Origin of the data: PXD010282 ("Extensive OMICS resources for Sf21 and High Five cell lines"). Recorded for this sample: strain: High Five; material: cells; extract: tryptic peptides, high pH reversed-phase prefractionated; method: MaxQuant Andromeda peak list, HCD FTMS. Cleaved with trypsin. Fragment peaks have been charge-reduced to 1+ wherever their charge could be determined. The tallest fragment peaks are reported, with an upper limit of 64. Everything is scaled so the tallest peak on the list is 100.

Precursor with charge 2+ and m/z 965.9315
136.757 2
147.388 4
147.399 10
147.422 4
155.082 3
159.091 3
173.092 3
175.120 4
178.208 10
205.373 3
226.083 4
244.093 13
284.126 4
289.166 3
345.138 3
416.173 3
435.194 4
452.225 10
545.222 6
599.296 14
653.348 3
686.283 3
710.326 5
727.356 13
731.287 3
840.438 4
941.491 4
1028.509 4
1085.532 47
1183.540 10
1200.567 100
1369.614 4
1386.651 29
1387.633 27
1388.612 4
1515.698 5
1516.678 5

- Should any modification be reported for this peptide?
  Yes, the peptide is modified: deamidation on N7.

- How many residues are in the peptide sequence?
  Number of residues: 16.

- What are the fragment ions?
  155.082: b2-18
159.091: imm(W)
173.092: b2
175.120: y1
226.083: int EN-18
244.093: int EN
284.126: b3-18
289.166: y2
416.173: b4
435.194: y3-17
452.225: y3
545.222: b5
599.296: y4
710.326: y5-17
727.356: y5
840.438: y6
941.491: y7
1028.509: y8
1085.532: y9
1183.540: y10-17
1200.567: y10
1369.614: y11-17
1386.651: y11
1515.698: y12

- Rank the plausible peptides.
  ATENEWN(+0.98)GSTLQFYNR (almost certain)

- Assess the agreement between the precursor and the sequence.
  The mass error is -0.5 ppm, as the calculated m/z is 965.9319.